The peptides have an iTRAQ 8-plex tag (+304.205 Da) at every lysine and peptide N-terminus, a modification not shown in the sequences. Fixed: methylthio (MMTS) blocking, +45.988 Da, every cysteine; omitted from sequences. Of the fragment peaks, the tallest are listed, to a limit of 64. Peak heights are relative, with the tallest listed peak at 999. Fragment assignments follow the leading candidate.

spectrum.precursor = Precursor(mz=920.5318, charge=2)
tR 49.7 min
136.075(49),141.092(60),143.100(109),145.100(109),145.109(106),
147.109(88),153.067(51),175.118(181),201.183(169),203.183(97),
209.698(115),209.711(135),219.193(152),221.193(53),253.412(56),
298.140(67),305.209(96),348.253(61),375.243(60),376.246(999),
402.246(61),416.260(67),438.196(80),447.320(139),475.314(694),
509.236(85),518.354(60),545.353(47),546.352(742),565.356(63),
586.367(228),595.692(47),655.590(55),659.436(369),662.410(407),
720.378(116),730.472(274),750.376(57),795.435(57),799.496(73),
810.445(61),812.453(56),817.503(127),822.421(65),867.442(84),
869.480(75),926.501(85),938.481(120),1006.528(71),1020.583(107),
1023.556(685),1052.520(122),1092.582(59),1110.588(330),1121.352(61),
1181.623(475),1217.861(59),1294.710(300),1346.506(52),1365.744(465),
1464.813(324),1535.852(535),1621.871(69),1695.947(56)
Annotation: 175.118 -> y1; 298.140 -> internal PEA; 305.209 -> intact tag; 348.253 -> a1; 376.246 -> b1; 402.246 -> y3; 438.196 -> internal PGGPE; 447.320 -> a2; 475.314 -> b2; 509.236 -> internal PGGPEA; 518.354 -> a3; 546.352 -> b3; 586.367 -> y5; 659.436 -> b4; 730.472 -> b5; 795.435 -> y7-NH3; 799.496 -> b6-H2O; 812.453 -> y7; 817.503 -> b6; 869.480 -> y8; 926.501 -> y9; 1006.528 -> y10-NH3; 1023.556 -> y10; 1092.582 -> y11-H2O; 1110.588 -> y11; 1181.623 -> y12; 1294.710 -> y13; 1365.744 -> y14; 1464.813 -> y15
What it could be:
- AVAIASPGGPEALQVR (secure, 99%)
Elemental formula: C74[13C]7H138N23[15N]O24
Calculated mass: 1839.0521 Da
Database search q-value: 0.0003
Observed mass: 1839.049 Da
Order taken from the database: P10-E11, A12-L13, Q14-V15

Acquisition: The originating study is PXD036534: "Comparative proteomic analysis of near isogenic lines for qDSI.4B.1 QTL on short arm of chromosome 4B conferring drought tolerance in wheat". Biological source: Triticum aestivum. Conditions of this sample: strain: near-isogenic line pair qDSI.4B.1-8; material: flag leaf; time: 7 days after anthesis; fraction: 8. Protease for the digest: trypsin. Which instrument? Q Exactive HF.